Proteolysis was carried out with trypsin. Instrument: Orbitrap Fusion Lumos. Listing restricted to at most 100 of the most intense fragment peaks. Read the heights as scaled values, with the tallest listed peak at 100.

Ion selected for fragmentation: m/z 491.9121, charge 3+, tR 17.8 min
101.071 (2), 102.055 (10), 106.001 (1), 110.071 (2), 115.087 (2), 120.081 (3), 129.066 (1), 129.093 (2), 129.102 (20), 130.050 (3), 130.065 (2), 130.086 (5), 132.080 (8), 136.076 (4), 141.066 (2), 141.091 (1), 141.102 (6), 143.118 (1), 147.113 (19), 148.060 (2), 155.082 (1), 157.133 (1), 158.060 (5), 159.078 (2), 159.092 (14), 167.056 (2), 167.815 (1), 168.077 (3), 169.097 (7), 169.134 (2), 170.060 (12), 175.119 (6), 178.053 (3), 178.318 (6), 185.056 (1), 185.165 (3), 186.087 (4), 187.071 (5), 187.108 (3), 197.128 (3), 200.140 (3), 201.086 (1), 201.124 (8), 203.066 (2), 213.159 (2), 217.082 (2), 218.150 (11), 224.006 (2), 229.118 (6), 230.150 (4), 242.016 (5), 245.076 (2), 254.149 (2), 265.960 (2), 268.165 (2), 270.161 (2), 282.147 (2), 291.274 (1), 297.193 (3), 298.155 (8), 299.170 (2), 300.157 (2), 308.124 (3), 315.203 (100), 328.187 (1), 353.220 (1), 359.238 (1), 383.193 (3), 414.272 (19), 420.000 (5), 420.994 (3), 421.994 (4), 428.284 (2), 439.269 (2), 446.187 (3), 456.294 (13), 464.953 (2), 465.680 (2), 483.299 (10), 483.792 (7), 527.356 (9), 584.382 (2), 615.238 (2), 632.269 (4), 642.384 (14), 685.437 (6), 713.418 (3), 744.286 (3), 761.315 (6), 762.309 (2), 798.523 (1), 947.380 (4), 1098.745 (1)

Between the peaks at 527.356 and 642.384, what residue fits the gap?
The residue matching the gap of 115.028 is aspartate (D), residue mass 115.027.

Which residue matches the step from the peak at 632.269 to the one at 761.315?
The observed gap, 129.046, agrees with the residue mass of glutamate (E), 129.043.

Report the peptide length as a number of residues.
Residues: 13.

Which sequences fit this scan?
  WKDSDEADLVPAK - high, 99%

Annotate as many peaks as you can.
y1 = 147.113, y2 = 218.150, y3 = 315.203, y4 = 414.272, y5 = 527.356, y6 = 642.384, y7 = 713.418, b5 = 632.269, b6 = 761.315, b8 = 947.380, y1-H2O = 129.102, y1-NH3 = 130.086, y2-H2O = 200.140, y2-NH3 = 201.124, y3-H2O = 297.193, b2-NH3 = 298.155, b5-NH3 = 615.238, b5-NH3^2+ = 308.124, b6-NH3 = 744.286, b8-NH3^2+ = 465.680, int PA-CO = 141.102, int AD-CO = 159.078, int PA = 169.097, int VP-CO = 169.134, int DS-H2O = 185.056, int LV-CO = 185.165, int AD = 187.071, int VP = 197.128, int EA = 201.086, int DS = 203.066, int LV = 213.159, int DE-CO = 217.082, int DL = 229.118, int DE = 245.076, int VPA = 268.165, int ADL = 300.157, int DLV = 328.187, int KDSD = 446.187, imm(E) = 102.055, imm(W) = 159.092

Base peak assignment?
The identity of the m/z 315.203 peak is y3: the last 3 residues (PAK), charge 1+.

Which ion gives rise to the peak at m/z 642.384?
m/z 642.384 is due to y6, that is, the last 6 residues (DLVPAK), charge 1+.